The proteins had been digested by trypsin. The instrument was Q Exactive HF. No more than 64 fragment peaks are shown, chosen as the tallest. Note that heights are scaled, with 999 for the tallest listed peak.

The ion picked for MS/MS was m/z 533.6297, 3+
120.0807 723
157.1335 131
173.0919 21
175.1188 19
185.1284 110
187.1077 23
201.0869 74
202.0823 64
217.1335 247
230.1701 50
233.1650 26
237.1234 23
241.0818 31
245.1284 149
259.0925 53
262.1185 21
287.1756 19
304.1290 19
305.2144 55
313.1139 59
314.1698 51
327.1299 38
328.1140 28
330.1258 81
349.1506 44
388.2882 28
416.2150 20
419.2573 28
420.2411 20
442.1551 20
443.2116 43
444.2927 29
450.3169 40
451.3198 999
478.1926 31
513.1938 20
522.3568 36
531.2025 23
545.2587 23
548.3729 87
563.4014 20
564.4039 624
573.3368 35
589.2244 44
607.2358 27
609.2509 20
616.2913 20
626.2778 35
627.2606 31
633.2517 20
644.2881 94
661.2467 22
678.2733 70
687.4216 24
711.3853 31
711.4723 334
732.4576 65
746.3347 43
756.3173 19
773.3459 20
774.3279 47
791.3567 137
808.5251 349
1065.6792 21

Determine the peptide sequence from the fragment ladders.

The precursor, m/z 533.6297 with charge state 3+, has neutral mass 1597.867 Da.

y series read C-terminus first; origin at water plus a proton (19.018):
y1 451.3198: +432.3020 = K(+304.21)
y2 564.4039: +113.0841 = L/I
y3 711.4723: +147.0684 = F
y4 808.5251: +97.0528 = P
Delta (MH+ - last y): 790.35 = an unread stretch

b ladder as read from the N-terminus, with a proton (1.007) as the base:
b2 185.1284: +184.1211 = a gap consistent with A + L/I
b3 314.1698: +129.0414 = E
b4 443.2116: +129.0418 = E
b6 644.2881: +201.0765 = a gap consistent with N + S
b7 791.3567: +147.0686 = F

These singly charged ions give only part of the sequence: (184.1211 Da)EE(201.0765 Da)FPFLK(tmtpro). I and L are not distinguished.

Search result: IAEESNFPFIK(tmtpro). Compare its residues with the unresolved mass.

IA accounts for the 184.1211 gap (calc. 184.121).
SN accounts for the 201.0765 gap (calc. 201.075).
Calculated mass 1597.868 Da; observed 1597.867 Da.

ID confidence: 0.99
Identified fragments:
* 451.32 = y1
* 120.08 = immonium F
* 564.40 = y2
* 808.53 = y4
* 711.47 = y3
* 217.13 = int(FP-CO)
* 245.13 = int(FP)
* 791.36 = b7
* 157.13 = a2
* 185.13 = b2
* 644.29 = b6
* 201.09 = int(AE)
* 202.08 = int(SN)
* 305.21 = tag ion
* 259.09 = int(EE)
* 314.17 = b3
* 774.33 = b7-NH3
* 349.15 = int(SNF)
* 443.21 = b4
* 626.28 = b6-H2O
* 241.08 = int(EE-H2O)
* 627.26 = b6-NH3
* 478.19 = int(ESNF)
* 173.09 = int(AE-CO)
* 262.12 = int(NF)
* 773.35 = b7-H2O
* 616.29 = a6